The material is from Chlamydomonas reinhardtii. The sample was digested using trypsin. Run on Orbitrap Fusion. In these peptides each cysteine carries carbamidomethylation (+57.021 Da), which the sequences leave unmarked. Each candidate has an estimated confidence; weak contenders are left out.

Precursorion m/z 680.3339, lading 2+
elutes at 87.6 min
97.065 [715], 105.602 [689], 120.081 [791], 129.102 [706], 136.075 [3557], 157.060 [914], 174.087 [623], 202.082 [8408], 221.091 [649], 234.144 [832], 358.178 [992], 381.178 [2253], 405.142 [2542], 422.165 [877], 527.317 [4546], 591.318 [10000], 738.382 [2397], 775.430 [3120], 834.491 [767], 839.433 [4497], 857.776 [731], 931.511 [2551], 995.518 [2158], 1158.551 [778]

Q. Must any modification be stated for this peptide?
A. Yes. Present: oxidation on M10.

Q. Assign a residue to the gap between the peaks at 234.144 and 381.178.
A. The two peaks differ by 147.034; this matches methionine (M) with oxidation, residue mass 147.035.

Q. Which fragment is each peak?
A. [(234.144, "y2"), (381.178, "y3"), (591.318, "y5"), (738.382, "y6"), (839.433, "y7"), (995.518, "y9"), (202.082, "b2"), (422.165, "b4"), (129.102, "y1-H2O"), (527.317, "y5-CH4SO"), (775.430, "y7-CH4SO"), (405.142, "b4-NH3"), (174.087, "a2"), (221.091, "internal YG"), (358.178, "internal PLM(ox)"), (120.081, "Imm-F"), (136.075, "Imm-Y")]

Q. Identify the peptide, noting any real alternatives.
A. SNYGVTFPLM(ox)SK (confidence 0.99)

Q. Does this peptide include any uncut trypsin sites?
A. Missed sites: 0.